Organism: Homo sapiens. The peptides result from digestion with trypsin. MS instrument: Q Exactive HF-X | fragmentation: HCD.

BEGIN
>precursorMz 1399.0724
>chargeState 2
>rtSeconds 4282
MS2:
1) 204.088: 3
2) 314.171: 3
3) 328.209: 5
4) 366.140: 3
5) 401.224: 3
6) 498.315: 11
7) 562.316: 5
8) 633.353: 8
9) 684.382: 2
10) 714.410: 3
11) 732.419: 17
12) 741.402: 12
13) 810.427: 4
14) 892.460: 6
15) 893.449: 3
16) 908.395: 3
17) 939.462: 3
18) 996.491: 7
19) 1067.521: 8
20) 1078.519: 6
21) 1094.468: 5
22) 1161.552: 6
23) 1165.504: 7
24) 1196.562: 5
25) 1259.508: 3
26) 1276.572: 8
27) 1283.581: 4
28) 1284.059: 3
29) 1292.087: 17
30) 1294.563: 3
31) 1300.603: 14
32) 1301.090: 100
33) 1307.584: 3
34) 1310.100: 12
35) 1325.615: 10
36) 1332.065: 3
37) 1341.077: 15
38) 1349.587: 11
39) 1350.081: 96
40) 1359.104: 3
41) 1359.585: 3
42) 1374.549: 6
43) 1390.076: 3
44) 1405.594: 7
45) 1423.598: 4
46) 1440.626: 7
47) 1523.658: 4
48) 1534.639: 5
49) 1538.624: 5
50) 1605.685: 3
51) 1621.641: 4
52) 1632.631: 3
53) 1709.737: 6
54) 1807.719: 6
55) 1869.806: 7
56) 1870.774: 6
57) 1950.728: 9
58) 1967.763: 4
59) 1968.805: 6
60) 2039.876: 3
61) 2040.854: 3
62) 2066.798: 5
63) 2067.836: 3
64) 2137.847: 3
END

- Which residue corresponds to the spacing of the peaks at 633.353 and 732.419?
  Between the peaks lies a gap of 99.066, matching valine (V), for which the residue mass is 99.068.

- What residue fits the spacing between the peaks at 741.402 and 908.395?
  The residue matching the gap of 166.993 is serine (S) with phosphorylation, residue mass 166.998.

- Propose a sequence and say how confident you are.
  K[Label:2H(4)]QETAAVC[Carbamidomethyl]GET[Phospho]DEEAGES[Phospho]GGEGIFR[Label:13C(6)]
Estimated confidence: near certain, 99%

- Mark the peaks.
  - 328.209: y2+
- 498.315: y4+
- 562.316: b5+
- 633.353: b6+
- 684.382: y6+
- 714.410: b7-H2O+
- 732.419: b7+
- 741.402: y7+
- 810.427: y8-H3PO4+
- 892.460: b8+
- 908.395: y8+
- 939.462: y9-H3PO4+
- 996.491: y10-H3PO4+
- 1067.521: y11-H3PO4+
- 1078.519: b10+
- 1094.468: y10+
- 1161.552: b11-H3PO4+
- 1165.504: y11+
- 1196.562: y12-H3PO4+
- 1259.508: b11+
- 1276.572: b12-H3PO4+
- 1294.563: y12+
- 1325.615: y13-H3PO4+
- 1350.081: parent-H3PO4++
- 1374.549: b12+
- 1390.076: parent-H2O++
- 1423.598: y13+
- 1440.626: y14-H3PO4+
- 1534.639: b14-H3PO4+
- 1538.624: y14+
- 1605.685: b15-H3PO4+
- 1621.641: y15-H3PO4+
- 1632.631: b14+
- 1807.719: y17-H3PO4+
- 1967.763: y18-H3PO4+
- 2066.798: y19-H3PO4+
- 2137.847: y20-H3PO4+

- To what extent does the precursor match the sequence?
  The calculated m/z comes out at 1399.0689, for an error of +2.5 ppm.

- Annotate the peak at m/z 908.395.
  The peak at m/z 908.395 is y8+: the last 8 residues (SGGEGIFR), charge 1+.